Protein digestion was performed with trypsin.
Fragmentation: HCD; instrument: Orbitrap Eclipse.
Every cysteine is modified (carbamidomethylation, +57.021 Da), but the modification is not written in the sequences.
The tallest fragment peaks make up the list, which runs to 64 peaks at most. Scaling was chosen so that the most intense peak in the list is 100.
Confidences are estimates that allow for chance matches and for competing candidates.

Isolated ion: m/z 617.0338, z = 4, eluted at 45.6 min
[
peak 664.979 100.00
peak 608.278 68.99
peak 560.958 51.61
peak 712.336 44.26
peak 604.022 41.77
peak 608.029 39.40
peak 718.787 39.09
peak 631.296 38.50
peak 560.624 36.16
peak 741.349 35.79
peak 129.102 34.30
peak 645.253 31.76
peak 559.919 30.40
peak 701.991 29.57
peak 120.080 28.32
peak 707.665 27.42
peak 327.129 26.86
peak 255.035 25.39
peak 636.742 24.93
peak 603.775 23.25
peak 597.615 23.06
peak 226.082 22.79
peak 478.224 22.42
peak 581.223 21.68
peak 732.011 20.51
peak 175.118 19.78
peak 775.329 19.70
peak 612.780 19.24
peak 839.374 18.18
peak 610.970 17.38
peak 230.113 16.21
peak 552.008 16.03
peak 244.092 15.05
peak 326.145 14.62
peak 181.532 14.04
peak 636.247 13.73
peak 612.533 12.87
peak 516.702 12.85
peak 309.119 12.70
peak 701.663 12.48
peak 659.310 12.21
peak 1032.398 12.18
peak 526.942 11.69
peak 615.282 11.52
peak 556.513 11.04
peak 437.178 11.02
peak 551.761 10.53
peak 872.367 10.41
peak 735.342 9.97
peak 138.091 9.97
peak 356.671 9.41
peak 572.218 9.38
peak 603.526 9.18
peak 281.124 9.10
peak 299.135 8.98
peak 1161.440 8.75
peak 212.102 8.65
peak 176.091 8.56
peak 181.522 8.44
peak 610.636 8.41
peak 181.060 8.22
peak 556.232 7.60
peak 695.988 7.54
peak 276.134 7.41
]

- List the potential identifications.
  - ENTQTTIKLFQECCPHSTDR (99%)

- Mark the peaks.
  imm. F (120.080); y1 (175.118); internal-TQ-H2O (212.102); b2-H2O (226.082); internal-TQ (230.113); b2 (244.092); internal-FQ (276.134); internal-HST (326.145); b3-H2O (327.129); y6(2+) (356.671); y4 (478.224); y8(2+) (516.702); b5-H2O (556.232); y13(3+) (559.919); y9-H2O(2+) (572.218); y9(2+) (581.223); y14(3+) (597.615); precursor-H2O(4+) (612.533); precursor-NH3(4+) (612.780); y5 (615.282); y15(3+) (631.296); y10-H2O(2+) (636.247); y10-NH3(2+) (636.742); y10(2+) (645.253); y16(3+) (664.979); y17(3+) (707.665); y6 (712.336); y11(2+) (718.787); y18(3+) (741.349); y12(2+) (775.329); y13(2+) (839.374); y7 (872.367); y8 (1032.398); y9 (1161.440)